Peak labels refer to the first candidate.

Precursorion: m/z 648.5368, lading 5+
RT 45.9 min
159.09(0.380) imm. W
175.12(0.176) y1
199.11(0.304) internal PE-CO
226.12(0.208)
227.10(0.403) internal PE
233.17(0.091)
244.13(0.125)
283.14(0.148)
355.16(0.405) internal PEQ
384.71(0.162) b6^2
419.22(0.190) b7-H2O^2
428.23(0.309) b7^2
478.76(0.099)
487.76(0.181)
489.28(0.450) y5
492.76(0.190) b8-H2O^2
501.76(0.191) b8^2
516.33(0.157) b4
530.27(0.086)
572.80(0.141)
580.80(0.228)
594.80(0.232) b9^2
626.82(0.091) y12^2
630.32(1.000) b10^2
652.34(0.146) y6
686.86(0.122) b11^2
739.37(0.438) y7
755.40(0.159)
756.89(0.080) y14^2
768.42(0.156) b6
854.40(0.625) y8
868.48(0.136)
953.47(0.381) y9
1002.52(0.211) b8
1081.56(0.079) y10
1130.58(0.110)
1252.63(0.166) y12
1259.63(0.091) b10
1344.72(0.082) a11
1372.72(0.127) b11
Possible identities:
#1 RFLVHDSFWALPEQFLGNKVDSYGGSLR - very strong
Elemental formula: C150H220N40O41
Monoisotopic mass: 3237.6360 Da
Mass error: +3.6 ppm
Matched intensity: 81%
Backbone bonds with an ion: 16 of 27
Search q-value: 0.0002
Species: Homo sapiens
Measured neutral mass: 3237.648 Da
Order taken from the database: R1-V4, H5-D6, P12-Q14, F15-L16, G17-N18, G24-L27

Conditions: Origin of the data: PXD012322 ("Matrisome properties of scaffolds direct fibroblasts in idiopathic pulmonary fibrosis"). This sample is of Homo sapiens origin. Lyophilized scaffold slices homogenized in 8 M urea, reduced, alkylated, trypsin digested, desalted on C18 or SOLA-SPE; 1 µg peptides on 25 cm EASY-spray column, EASY-nLC 1000, 60 min gradient, Q Exactive Plus top-15 DDA. Sample conditions: clinical group: healthy. Proteins were subjected to digestion with trypsin. The method of fragmentation was HCD.